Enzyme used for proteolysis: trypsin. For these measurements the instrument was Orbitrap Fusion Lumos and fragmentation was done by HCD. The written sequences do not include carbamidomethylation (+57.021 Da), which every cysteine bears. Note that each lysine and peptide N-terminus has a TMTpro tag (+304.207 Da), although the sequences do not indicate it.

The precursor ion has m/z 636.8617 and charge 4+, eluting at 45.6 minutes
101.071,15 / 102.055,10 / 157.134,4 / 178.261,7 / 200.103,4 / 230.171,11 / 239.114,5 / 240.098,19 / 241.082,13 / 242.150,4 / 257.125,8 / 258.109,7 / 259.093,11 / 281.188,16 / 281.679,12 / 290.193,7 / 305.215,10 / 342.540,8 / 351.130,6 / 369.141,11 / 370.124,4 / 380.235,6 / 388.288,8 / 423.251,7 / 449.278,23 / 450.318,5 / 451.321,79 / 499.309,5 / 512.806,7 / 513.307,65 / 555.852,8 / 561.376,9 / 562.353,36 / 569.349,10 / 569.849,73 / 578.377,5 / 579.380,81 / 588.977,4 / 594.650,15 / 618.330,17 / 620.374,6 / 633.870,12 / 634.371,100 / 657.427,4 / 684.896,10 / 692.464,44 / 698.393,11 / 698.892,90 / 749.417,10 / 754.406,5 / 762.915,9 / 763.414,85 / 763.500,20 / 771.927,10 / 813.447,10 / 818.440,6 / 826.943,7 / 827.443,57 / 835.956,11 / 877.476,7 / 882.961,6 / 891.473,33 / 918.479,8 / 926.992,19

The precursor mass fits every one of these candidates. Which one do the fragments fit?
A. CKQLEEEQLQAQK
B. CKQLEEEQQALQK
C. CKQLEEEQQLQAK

Option: B; peptide: CKQLEEEQQALQK.

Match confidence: very strong
Explained peaks: b5++ at 634.37 | b6++ at 698.89 | b7++ at 763.41 | y2 at 579.38 | y1 at 451.32 | b4++ at 569.85 | b3++ at 513.31 | b8++ at 827.44 | y3 at 692.46 | y2-NH3 at 562.35 | b9++ at 891.47 | b2++ at 449.28 | y4 at 763.50 | b10++ at 926.99 | int EQ-H2O at 240.10 | imm. Q at 101.07 | int EE-H2O at 241.08 | y2-NH3++ at 281.68 | int EE at 259.09 | cleaved tag at 305.22 | imm. E at 102.06 | b10-NH3++ at 918.48 | int QQ at 257.13 | y2++ at 290.19 | int EQ at 258.11 | b8-H2O++ at 818.44 | b9-NH3++ at 882.96 | b7-H2O++ at 754.41 | int QA at 200.10 | int QL at 242.15